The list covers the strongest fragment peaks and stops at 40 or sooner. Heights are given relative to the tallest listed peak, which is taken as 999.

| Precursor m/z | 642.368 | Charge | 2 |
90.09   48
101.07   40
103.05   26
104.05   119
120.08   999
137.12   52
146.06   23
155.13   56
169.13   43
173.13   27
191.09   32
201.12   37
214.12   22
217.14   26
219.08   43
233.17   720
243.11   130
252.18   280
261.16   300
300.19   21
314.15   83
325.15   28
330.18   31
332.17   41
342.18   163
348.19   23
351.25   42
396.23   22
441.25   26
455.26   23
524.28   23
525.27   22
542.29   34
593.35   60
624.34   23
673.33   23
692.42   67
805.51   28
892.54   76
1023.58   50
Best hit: FLMSLVNQVPK[+8.0142] (confidence 99%)
Chemical formula: C53[13C]6H98N12[15N]2O15S | Theoretical neutral mass: 1282.7199 Da | Explained intensity: 90% | Cleavages seen: 8 of 10 | Protein: Eukaryotic translation initiation factor 3 subunit F (EIF3F, O00303) | Residues: 307-317 | Organism: Homo sapiens | Observed mass: 1282.721 Da
Peak annotations: 101.07 is imm. Q, 104.05 is imm. M, 120.08 is imm. F, 137.12 is y1-H2O, 155.13 is y1, 173.13 is int. SL-CO, 191.09 is int. MS-CO, 201.12 is int. SL, 214.12 is int. VN, 219.08 is int. MS, 233.17 is a2, 243.11 is int. NQ, 252.18 is y2, 261.16 is b2, 300.19 is int. SLV, 314.15 is int. LMS-H2O, 332.17 is int. LMS, 342.18 is int. VNQ, 351.25 is y3, 441.25 is int. VNQV, 455.26 is int. LVNQ, 593.35 is y5, 692.42 is y6, 805.51 is y7, 892.54 is y8, 1023.58 is y9

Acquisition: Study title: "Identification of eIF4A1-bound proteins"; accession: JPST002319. Derived from Homo sapiens. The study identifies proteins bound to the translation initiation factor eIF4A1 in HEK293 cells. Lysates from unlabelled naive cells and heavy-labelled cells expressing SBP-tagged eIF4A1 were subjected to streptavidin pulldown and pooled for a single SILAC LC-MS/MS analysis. Experimental condition: strain: HEK293; material: cells; extract: streptavidin pulldown; silac mix: light naive cells vs heavy SBP-tagged eIF4A1-expressing cells. The peptides come from proteins digested with trypsin. Note that the instrument was Q Exactive.